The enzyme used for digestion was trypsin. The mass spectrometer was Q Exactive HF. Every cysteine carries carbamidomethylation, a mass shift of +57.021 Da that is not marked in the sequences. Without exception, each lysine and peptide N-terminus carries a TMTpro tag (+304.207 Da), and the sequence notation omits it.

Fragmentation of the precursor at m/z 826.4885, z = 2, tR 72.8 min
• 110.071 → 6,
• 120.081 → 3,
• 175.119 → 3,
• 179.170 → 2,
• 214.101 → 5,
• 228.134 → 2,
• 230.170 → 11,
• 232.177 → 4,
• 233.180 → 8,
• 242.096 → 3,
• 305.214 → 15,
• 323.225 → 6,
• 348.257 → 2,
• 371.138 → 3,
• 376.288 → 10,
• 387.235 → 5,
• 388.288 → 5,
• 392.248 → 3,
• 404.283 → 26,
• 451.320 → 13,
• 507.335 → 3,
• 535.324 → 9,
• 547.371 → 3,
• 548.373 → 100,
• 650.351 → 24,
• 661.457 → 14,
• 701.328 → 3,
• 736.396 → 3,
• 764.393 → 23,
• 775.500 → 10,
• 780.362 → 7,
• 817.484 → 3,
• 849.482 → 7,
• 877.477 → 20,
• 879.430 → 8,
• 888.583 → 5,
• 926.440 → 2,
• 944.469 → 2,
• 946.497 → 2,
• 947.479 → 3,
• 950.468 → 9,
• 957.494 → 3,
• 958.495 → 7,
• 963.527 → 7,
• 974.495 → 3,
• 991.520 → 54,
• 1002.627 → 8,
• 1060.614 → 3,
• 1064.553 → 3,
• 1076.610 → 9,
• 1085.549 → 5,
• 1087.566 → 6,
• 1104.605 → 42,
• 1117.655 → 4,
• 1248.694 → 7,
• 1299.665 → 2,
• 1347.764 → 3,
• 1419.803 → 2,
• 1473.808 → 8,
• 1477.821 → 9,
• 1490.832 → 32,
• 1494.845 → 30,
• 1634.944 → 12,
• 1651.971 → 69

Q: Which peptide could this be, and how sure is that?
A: VMDNLNLPK (0.90)

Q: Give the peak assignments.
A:
228.134: int(NL)
305.214: tag ion
376.288: a1
404.283: b1
451.320: y1
535.324: b2
548.373: y2
650.351: b3
661.457: y3
736.396: a4
764.393: b4
775.500: y4
817.484: precursor-H2O++
849.482: a5
877.477: b5
888.583: y5
963.527: a6
974.495: b6-NH3
991.520: b6
1002.627: y6
1076.610: a7
1104.605: b7
1117.655: y7
1248.694: y8
1651.971: precursor
Apparently also in the isolation window: SNCNVAIINVGAPAAGMNAAVR (3+), giving y1 175.119, b4 780.362, b5 879.430, b6 950.468, y10 957.494, y12 1085.549